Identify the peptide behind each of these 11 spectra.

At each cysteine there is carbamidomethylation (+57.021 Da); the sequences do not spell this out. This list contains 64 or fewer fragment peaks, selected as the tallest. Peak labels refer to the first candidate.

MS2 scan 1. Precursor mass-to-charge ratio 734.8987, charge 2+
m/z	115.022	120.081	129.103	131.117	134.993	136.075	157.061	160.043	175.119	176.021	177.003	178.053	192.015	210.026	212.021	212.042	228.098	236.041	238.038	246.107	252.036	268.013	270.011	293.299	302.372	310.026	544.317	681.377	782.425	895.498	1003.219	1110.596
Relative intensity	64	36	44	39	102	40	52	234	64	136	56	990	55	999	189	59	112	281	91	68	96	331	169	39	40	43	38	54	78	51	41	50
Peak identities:
- b2-18, 157.06
- y1, 175.12
- b3-18, 228.10
- b3, 246.11
- y5, 544.32
- y6, 681.38
- y7, 782.43
- y8, 895.50
- y10, 1110.60
Best match: SSALNTLTHANLAR (90%)
Modified residues: none
Formula: C61H105N21O21

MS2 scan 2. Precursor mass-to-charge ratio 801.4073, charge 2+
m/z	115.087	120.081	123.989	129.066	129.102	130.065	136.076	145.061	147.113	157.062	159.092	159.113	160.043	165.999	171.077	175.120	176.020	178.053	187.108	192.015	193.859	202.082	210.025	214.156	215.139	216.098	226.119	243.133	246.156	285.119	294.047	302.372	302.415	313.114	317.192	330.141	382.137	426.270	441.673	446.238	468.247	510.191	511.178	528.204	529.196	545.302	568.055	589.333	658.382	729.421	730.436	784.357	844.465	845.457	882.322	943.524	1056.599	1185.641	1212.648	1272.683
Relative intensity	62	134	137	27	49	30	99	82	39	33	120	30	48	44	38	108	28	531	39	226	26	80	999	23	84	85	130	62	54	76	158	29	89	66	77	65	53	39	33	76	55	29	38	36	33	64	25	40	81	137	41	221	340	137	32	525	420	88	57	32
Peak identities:
- b2, 145.06
- y1, 175.12
- b3, 216.10
- y2, 246.16
- b4-17, 313.11
- y3, 317.19
- b4, 330.14
- y4, 446.24
- b6-18, 528.20
- b6-17, 529.20
- y5, 545.30
- y6, 658.38
- y7, 729.42
- y8, 844.47
- y9, 943.52
- y10, 1056.60
- y11, 1185.64
- y12, 1272.68
Best match: SGANSEIVDALVEAAR (99%)
Modified residues: none
Formula: C66H112N20O26

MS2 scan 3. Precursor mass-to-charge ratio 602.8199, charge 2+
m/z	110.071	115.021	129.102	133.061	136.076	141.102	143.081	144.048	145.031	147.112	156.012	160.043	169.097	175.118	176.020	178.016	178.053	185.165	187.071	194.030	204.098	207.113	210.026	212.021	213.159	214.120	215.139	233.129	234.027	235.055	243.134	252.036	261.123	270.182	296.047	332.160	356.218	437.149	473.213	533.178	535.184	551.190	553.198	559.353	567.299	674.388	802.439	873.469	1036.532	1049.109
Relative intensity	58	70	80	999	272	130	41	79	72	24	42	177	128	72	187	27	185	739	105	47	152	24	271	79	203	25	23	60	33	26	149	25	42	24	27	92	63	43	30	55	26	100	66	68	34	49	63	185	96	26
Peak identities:
- imm. Y, 136.08
- a2, 141.10
- b2, 169.10
- y1, 175.12
- b3, 332.16
- y5, 559.35
- y10^2, 567.30
- y6, 674.39
- y7, 802.44
- y8, 873.47
- y9, 1036.53
Best match: APYAQDGLTLR (99%)
Modified residues: none
Formula: C53H85N15O17

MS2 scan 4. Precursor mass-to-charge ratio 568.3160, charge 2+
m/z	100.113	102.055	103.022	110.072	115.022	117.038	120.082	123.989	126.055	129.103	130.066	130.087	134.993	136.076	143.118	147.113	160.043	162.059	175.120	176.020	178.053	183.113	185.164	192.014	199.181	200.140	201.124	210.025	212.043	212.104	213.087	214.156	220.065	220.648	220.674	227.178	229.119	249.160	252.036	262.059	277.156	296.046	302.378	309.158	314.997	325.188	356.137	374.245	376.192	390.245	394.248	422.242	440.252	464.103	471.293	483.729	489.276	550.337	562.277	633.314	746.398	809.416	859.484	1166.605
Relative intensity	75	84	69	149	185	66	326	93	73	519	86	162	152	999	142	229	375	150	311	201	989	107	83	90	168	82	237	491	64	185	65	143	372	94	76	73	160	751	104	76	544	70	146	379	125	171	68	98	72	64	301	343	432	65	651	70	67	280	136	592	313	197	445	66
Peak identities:
- imm. H, 110.07
- imm. Y, 136.08
- y1, 175.12
- a2, 249.16
- b2, 277.16
- b3, 390.25
- y4, 562.28
- y5, 633.31
- y6, 746.40
- y7, 859.48
Best match: YLLIASHYR (99%)
Modified residues: none
Formula: C54H82N14O13

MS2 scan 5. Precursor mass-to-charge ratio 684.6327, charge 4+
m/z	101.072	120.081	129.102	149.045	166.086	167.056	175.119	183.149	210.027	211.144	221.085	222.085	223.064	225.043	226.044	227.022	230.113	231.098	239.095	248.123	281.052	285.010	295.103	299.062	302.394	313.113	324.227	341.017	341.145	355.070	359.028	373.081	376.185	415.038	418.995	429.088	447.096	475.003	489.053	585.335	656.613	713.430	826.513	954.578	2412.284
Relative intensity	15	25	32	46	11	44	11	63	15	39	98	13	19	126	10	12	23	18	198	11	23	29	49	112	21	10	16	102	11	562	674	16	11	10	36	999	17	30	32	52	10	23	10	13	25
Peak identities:
- imm. Q, 101.07
- imm. F, 120.08
- y1, 175.12
- a2, 183.15
- b2, 211.14
- b3, 324.23
- y5, 585.34
- y6, 713.43
- y7, 826.51
- y8, 954.58
- y21, 2412.28
Best match: LPILVDQGERDDFLAVQLKPEALR (90%)
Modified residues: none
Formula: C123H203N33O37

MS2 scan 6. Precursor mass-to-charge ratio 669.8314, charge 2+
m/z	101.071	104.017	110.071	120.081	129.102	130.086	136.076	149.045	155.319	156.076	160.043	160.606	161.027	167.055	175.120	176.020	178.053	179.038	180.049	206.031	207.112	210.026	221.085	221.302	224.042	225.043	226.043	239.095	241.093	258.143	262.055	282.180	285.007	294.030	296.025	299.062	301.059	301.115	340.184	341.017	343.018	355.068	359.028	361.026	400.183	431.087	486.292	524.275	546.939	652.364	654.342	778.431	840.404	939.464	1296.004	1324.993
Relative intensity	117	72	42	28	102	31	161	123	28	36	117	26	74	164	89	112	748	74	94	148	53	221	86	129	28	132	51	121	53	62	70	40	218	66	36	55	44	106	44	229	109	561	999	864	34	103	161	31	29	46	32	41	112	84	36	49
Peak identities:
- imm. Q, 101.07
- imm. H, 110.07
- y1, 175.12
- b3, 301.12
- b4, 400.18
- y5, 654.34
- y7, 840.40
- y8, 939.46
Best match: DGQVVGEGWHVR (90%)
Modified residues: none
Formula: C58H87N19O18

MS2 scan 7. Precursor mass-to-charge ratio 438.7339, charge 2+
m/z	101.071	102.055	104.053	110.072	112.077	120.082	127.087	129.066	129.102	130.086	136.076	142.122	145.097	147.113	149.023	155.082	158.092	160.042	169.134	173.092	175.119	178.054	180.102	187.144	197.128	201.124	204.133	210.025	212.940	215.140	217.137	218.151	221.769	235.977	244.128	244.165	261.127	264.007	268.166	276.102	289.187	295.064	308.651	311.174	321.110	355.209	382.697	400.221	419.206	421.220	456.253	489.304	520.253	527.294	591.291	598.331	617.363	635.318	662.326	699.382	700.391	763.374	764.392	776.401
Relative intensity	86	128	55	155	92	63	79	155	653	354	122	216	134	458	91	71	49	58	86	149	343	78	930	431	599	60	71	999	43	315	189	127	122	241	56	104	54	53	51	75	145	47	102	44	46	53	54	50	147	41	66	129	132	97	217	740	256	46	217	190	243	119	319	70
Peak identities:
- imm. M, 104.05
- y1-17, 158.09
- y1, 175.12
- a2, 187.14
- b2-18, 197.13
- b2, 215.14
- int TAA, 244.13
- b3-18, 268.17
- y3-64, 355.21
- y3, 419.21
- y4-64, 456.25
- y4, 520.25
- y5-64, 527.29
- y5, 591.29
- y6-64, 598.33
- y6, 662.33
- y7, 763.37
Best match: ITAATPM(ox)R (99%)
Modified residues: oxidation on M7
Formula: C36H65N11O12S

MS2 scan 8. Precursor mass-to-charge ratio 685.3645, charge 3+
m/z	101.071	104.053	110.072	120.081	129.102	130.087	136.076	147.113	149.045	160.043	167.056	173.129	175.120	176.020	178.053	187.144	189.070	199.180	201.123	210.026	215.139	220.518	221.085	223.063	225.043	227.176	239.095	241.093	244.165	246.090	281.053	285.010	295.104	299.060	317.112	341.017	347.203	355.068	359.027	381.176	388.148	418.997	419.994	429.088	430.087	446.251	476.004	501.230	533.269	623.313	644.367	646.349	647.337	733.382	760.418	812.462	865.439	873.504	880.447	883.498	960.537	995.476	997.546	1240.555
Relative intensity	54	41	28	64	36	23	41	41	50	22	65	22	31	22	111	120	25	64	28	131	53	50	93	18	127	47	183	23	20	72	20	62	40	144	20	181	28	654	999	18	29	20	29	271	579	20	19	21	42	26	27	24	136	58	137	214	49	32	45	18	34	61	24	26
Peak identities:
- imm. Q, 101.07
- imm. H, 110.07
- y1-18, 129.10
- y1-17, 130.09
- y1, 147.11
- a2, 187.14
- b2, 215.14
- b6, 623.31
- y6, 647.34
- y7, 760.42
- b8, 865.44
- y8, 873.50
- y9, 960.54
Best match: TLAEHALEQTSLISNDAIK (90%)
Modified residues: none
Formula: C88H148N24O32

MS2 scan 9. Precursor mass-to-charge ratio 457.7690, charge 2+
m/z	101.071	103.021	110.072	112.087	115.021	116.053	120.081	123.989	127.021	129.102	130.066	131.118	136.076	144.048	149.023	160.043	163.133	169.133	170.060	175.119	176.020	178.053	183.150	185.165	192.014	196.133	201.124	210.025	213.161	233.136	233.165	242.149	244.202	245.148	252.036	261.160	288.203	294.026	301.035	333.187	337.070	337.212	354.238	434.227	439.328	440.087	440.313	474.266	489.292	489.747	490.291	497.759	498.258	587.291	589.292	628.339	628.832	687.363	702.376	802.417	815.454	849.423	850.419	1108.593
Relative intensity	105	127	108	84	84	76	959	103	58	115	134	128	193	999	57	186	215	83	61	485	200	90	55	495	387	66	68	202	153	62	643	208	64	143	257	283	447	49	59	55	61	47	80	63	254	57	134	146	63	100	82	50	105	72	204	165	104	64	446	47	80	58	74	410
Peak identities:
- imm. R-17, 112.09
- y1, 175.12
- a2, 185.17
- b2, 213.16
- y2, 288.20
- y4, 474.27
- y5, 589.29
- y6, 702.38
- y7, 815.45
Best match: VLLDADLR (99%)
Modified residues: none
Formula: C40H71N11O13

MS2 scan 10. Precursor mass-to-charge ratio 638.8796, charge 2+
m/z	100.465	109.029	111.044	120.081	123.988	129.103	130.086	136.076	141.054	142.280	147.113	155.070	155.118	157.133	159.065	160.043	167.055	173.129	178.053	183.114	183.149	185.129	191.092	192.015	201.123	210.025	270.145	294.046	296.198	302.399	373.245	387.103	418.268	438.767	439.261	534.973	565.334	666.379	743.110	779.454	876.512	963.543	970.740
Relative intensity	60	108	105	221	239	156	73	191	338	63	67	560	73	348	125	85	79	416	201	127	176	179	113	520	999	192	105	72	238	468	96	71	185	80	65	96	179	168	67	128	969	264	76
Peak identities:
- imm. F, 120.08
- y1-18, 129.10
- y1-17, 130.09
- y1, 147.11
- a2, 173.13
- b2-18, 183.11
- b2, 201.12
- b3-18, 296.20
- y4, 418.27
- y8^2, 438.77
- y5, 565.33
- y6, 666.38
- y7, 779.45
- y8, 876.51
- y9, 963.54
Best match: LSLSPLTFGTLK (99%)
Modified residues: none
Formula: C60H101N13O17

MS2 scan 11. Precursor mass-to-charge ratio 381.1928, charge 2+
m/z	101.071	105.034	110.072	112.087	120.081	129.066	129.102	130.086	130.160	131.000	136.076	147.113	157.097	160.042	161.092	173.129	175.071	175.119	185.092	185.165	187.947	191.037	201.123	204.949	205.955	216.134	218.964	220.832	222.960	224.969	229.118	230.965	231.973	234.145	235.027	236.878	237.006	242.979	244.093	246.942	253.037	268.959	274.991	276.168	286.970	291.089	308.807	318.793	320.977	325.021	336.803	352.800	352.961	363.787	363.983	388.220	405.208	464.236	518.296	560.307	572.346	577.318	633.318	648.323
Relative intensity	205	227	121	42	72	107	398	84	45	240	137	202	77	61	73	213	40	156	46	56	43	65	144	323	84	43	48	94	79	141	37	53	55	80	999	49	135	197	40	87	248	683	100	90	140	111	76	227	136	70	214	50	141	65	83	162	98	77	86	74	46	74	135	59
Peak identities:
- a2, 101.07
- imm. R-17, 112.09
- b2, 129.07
- y1, 175.12
- b3, 244.09
- y2, 276.17
- y3, 405.21
- y4, 518.30
- y5, 633.32
Best match: GADLETR (90%)
Modified residues: none
Formula: C30H52N10O13

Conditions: Protease used: trypsin. Spectrometer: Orbitrap Fusion. Processing: isotope clusters collapsed and converted to charge 1; other peaks left as measured.